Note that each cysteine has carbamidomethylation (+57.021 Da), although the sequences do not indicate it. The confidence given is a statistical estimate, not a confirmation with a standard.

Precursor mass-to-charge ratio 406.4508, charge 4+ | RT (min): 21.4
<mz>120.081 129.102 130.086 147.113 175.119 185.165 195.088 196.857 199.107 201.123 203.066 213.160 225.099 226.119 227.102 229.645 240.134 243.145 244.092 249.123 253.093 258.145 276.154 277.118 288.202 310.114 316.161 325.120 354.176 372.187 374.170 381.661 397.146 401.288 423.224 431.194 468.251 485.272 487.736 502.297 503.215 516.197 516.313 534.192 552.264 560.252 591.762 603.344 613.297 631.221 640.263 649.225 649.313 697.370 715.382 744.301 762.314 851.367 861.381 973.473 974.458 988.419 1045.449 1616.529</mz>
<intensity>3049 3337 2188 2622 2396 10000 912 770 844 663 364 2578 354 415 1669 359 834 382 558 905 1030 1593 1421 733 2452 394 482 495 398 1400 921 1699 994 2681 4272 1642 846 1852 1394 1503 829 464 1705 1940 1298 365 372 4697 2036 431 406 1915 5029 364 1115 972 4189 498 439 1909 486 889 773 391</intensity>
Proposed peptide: LVIDHGHSDPEFEK (almost certain)
Calculated monoisotopic mass: 1621.7736 Da
Mass error: +0.3 ppm
Explained intensity: 54%
Source protein: HAM1-like N-terminal domain-containing protein (SMACR_08338, A0A8S8ZQS4)
Protein's organism: Sordaria macrospora
Observed mass: 1621.774 Da
Stretches of unproven order: L1-V2, I3-D4, S8-D9
Annotation: y1 at 147.113 | y2 at 276.154 | y3 at 423.224 | y4 at 552.264 | y5 at 649.313 | y7 at 851.367 | y8 at 988.419 | y9 at 1045.449 | y10^2 at 591.762 | b2 at 213.160 | b7^3 at 258.145 | b9 at 974.458 | b9^2 at 487.736 | y1-H2O at 129.102 | y1-NH3 at 130.086 | y5-H2O^2 at 316.161 | y6-NH3^2 at 374.170 | y11-H2O^2 at 640.263 | a2 at 185.165 | int HG at 195.088 | int PE-CO at 199.107 | int SD at 203.066 | int HS at 225.099 | int PE at 227.102 | int EF-CO at 249.123 | int DH at 253.093 | int EF at 277.118 | int DHG at 310.114 | int GHSD at 397.146 | int PEFE at 503.215 | Imm-F at 120.081
Another precursor seems to contribute: KNEIQSDLIR/3 at m/z 405.89, with y1 at 175.119 | b2 at 243.145 | y2 at 288.202 | b3 at 372.187 | y3 at 401.288 | b4 at 485.272 | y4 at 516.313 | y5 at 603.344

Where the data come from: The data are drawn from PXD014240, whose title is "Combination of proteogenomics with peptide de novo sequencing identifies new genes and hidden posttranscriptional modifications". Origin (species): Sordaria macrospora. Experimental condition: strain: R19027 (wild type); genotype: wild type; genome: PRJNA391581; material: mycelium; time: 7 days; medium: BMM liquid medium; method: trypsin digestion, pH 8. The digest was prepared with trypsin.